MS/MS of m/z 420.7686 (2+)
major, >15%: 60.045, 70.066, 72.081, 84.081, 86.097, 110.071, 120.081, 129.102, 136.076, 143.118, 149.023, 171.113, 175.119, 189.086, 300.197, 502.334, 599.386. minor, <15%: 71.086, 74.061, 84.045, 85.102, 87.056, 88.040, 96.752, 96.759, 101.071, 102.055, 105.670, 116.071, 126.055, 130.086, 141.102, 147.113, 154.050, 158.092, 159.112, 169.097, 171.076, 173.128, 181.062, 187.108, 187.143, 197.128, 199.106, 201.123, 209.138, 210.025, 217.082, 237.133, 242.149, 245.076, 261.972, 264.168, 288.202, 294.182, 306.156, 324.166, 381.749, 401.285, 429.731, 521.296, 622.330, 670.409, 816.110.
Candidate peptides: {"GLAPTIIR": 0.99}
Chemical formula: C38H69N11O10; Calculated monoisotopic mass: 839.5229 Da; Precursor error: -0.3 ppm; Matched intensity: 46%; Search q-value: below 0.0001; Order not shown by the fragments: G1-L2
Interpreted peaks: 70.066 P immonium, 74.061 T immonium, 86.097 L/I immonium, 141.102 int. AP-28, 143.118 a2, 158.092 y1-17, 169.097 int. AP, 171.113 b2, 175.119 y1, 199.106 int. PT, 242.149 b3, 288.202 y2, 300.197 y5(2+), 401.285 y3, 502.334 y4, 599.386 y5

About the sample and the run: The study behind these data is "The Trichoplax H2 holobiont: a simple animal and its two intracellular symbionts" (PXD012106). Source organism: Trichoplax sp. H2. Experimental condition: material: whole animals. Protein digestion was performed with trypsin. Peptides were fragmented with HCD and the spectra were recorded on Q Exactive.